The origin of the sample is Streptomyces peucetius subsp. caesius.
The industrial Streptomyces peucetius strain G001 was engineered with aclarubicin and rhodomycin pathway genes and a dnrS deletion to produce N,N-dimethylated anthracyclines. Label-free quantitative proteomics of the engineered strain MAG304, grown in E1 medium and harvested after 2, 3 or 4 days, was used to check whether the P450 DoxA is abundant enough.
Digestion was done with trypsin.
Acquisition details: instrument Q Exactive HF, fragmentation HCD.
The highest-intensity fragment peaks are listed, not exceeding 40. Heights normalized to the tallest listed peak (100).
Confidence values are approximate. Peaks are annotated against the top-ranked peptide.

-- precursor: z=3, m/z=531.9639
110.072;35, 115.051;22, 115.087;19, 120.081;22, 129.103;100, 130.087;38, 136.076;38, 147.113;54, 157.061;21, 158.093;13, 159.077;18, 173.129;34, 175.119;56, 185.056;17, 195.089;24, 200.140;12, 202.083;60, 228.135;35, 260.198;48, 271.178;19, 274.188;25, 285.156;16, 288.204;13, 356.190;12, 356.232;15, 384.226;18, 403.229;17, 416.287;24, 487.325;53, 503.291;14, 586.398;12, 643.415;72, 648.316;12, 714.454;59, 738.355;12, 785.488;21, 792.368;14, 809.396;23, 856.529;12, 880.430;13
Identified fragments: 110.072 -> imm H | 129.103 -> y1-H2O | 130.087 -> y1-NH3 | 147.113 -> y1 | 185.056 -> b2-NH3 | 195.089 -> GH internal | 200.140 -> NI-CO internal | 202.083 -> b2 | 228.135 -> NI internal | 260.198 -> y2 | 285.156 -> NIG internal | 416.287 -> y4 | 487.325 -> y5 | 586.398 -> y6 | 643.415 -> y7 | 714.454 -> y8 | 738.355 -> b7 | 785.488 -> y9 | 792.368 -> b8-NH3 | 809.396 -> b8 | 856.529 -> y10 | 880.430 -> b9
Suggested sequence: SNIGHTQAAAGVAGVIK (99%)
Modified residues: none
Molecular formula: C68H116N22O22
Intensity explained: 66%
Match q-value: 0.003
Taxon: Streptomyces peucetius
Residues the ladder does not order: S1-N2, I3-Q7, G14-V15